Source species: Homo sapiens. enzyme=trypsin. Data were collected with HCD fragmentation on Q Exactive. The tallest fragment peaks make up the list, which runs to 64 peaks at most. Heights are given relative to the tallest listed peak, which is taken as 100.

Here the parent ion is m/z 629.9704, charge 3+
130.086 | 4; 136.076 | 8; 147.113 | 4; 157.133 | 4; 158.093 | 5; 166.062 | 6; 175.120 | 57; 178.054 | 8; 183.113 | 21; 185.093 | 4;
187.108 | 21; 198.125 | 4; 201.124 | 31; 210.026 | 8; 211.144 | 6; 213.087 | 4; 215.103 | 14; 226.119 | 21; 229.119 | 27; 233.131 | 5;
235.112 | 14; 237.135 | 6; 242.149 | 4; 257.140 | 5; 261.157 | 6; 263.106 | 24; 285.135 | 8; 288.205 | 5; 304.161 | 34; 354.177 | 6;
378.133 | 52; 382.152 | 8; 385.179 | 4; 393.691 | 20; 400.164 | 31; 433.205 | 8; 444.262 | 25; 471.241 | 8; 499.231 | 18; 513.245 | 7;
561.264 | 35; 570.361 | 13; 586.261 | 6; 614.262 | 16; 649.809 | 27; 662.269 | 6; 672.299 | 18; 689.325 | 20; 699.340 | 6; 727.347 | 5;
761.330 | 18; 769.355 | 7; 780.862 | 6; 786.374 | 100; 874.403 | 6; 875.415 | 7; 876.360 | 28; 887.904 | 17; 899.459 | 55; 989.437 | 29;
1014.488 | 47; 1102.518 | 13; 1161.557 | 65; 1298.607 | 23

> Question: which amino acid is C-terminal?
Arginine [R].

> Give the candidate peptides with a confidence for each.
IDVM[Dioxidation]VHFDLPQQEER
Conf.: 90%

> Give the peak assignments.
y1-NH3 at 158.093, y1 at 175.120, int. DV-CO at 187.108, int. PQ-CO at 198.125, a2 at 201.124, int. LP at 211.144, int. DV at 215.103, int. PQ at 226.119, b2 at 229.119, int. VM[Dioxidation]-CO at 235.112, int. VH at 237.135, int. HF-CO at 257.140, int. VM[Dioxidation] at 263.106, int. HF at 285.135, y2 at 304.161, int. PQQ at 354.177, int. DVM[Dioxidation] at 378.133, y6-NH3++ at 385.179, y6++ at 393.691, int. M[Dioxidation]VH at 400.164, y3 at 433.205, y8-NH3++ at 499.231, int. HFDL at 513.245, y4 at 561.264, y10++ at 649.809, y5-NH3 at 672.299, y5 at 689.325, y11++ at 699.340, b6 at 727.347, y6-NH3 at 769.355, y12++ at 780.862, y6 at 786.374, b7 at 874.403, y14++ at 887.904, y7 at 899.459, b8 at 989.437, y8 at 1014.488, b9 at 1102.518, y9 at 1161.557, y10 at 1298.607

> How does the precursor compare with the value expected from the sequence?
Theory gives m/z 629.9684; the error is then +3.2 ppm.

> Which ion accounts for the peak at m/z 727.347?
For m/z 727.347, the assignment is b6: the first 6 residues (IDVMVH), charge 1+.

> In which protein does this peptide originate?
ATPase family AAA domain-containing protein 3B (ATAD3B, Q5T9A4), residues 467 to 481.